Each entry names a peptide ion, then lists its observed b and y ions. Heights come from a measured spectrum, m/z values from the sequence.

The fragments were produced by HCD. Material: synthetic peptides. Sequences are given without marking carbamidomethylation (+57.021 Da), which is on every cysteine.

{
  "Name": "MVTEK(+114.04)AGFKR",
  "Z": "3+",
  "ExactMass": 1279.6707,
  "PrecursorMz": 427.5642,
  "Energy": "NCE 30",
  "msms": {"175.119": [15, "y1"], "231.116": [12, "b2"], "254.156": [2, "y4++"], "303.214": [5, "y2"], "410.743": [33, "y6++"], "450.282": [4, "y3"], "475.264": [15, "y7++"], "507.304": [36, "y4"], "525.788": [100, "y8++"], "575.322": [28, "y9++"], "578.341": [50, "y5"], "820.479": [31, "y6"], "949.521": [11, "y7"], "1050.569": [2, "y8"]}
}

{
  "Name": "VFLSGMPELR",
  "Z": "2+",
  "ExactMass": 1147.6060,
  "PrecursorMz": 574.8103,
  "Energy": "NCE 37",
  "msms": {"175.119": [16, "y1"], "247.144": [56, "b2"], "288.203": [25, "y2"], "360.228": [2, "b3"], "514.298": [33, "y4"], "645.339": [7, "y5"], "702.360": [36, "y6"], "789.392": [100, "y7"], "902.476": [76, "y8"], "1049.545": [10, "y9"]}
}

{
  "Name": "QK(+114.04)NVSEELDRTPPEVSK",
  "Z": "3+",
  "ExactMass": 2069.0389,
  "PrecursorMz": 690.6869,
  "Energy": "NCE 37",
  "msms": {"147.113": [56, "y1"], "234.145": [100, "y2"], "333.213": [19, "y3"], "457.259": [13, "y8++"], "559.309": [11, "y5"], "635.836": [13, "y11++"], "656.361": [35, "y6"], "700.357": [9, "y12++"], "743.873": [62, "y13++"], "757.409": [6, "y7"], "793.407": [17, "y14++"], "850.429": [18, "y15++"], "913.510": [10, "y8"], "1028.537": [10, "y9"], "1141.621": [10, "y10"], "1270.664": [9, "y11"], "1486.738": [12, "y13"]}
}

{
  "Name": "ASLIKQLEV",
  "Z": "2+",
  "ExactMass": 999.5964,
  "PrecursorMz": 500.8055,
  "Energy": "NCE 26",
  "msms": {"118.086": [92, "y1"], "159.076": [38, "b2"], "247.129": [18, "y2"], "272.160": [33, "b3"], "321.203": [5, "b6++"], "360.213": [3, "y3"], "377.745": [6, "b7++"], "385.245": [25, "b4"], "421.771": [17, "y7++"], "442.266": [14, "b8++"], "488.271": [7, "y4"], "513.340": [8, "b5"], "616.366": [90, "y5"], "641.398": [50, "b6"], "729.451": [85, "y6"], "754.482": [87, "b7"], "842.535": [41, "y7"], "883.525": [100, "b8"], "929.567": [9, "y8"]}
}

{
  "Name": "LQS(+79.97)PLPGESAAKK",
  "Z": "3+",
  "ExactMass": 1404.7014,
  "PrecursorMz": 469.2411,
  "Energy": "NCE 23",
  "msms": {"147.113": [5, "y1"], "242.150": [19, "b2"], "252.661": [9, "y5++"], "275.208": [2, "y2"], "317.182": [2, "y6++"], "346.245": [4, "y3"], "394.219": [100, "y8++"], "409.148": [14, "b3"], "417.282": [7, "y4"], "450.761": [2, "y9++"], "499.287": [21, "y10++"], "504.314": [19, "y5"], "506.201": [2, "b4"], "582.787": [36, "y11++"], "619.285": [35, "b5"], "633.357": [6, "y6"], "646.816": [7, "y12++"], "690.378": [17, "y7"], "773.359": [4, "b7"], "787.431": [40, "y8"], "902.402": [2, "b8"]}
}